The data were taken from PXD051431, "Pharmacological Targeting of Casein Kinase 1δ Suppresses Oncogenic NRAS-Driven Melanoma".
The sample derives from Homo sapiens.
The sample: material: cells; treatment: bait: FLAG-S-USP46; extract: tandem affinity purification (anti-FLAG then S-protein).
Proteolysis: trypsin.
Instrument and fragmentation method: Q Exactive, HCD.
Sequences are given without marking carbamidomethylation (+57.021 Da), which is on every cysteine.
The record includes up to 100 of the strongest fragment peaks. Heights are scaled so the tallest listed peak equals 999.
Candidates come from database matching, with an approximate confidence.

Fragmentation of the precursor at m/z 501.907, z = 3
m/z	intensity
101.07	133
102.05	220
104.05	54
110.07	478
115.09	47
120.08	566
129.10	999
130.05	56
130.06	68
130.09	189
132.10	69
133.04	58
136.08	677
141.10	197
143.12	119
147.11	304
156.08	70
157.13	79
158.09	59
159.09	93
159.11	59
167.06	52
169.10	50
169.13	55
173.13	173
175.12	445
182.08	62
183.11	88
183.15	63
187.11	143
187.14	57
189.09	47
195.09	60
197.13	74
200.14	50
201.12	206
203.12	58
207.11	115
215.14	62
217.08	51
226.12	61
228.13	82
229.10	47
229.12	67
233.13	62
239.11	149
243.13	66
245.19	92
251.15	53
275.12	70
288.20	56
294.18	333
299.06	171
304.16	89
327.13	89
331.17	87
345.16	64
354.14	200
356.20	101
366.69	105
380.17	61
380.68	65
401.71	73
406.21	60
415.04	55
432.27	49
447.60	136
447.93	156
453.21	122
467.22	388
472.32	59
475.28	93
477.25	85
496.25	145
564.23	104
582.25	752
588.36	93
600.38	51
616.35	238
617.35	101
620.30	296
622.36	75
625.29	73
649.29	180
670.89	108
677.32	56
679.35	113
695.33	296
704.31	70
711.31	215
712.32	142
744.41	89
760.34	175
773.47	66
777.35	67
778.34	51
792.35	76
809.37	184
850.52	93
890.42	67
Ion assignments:
  582.25 b5
  136.08 Imm-Y
  110.07 Imm-H
  175.12 y1
  467.22 y3
  695.33 b6
  102.05 Imm-E
  354.14 b3
  809.37 b7
  239.11 b2
  453.21 b4
  564.23 b5-H2O
  304.16 y2
  792.35 b7-NH3
  158.09 y1-NH3
  677.32 b6-H2O
Candidate: THDVELNLDYER, 0.99
PTMs: none; Calculated monoisotopic mass: 1502.7001 Da; Protein: Transferrin receptor protein 1 (TFRC, P02786); Species: Homo sapiens; Observed mass: 1502.699 Da; Cleavage: one end was not made by the enzyme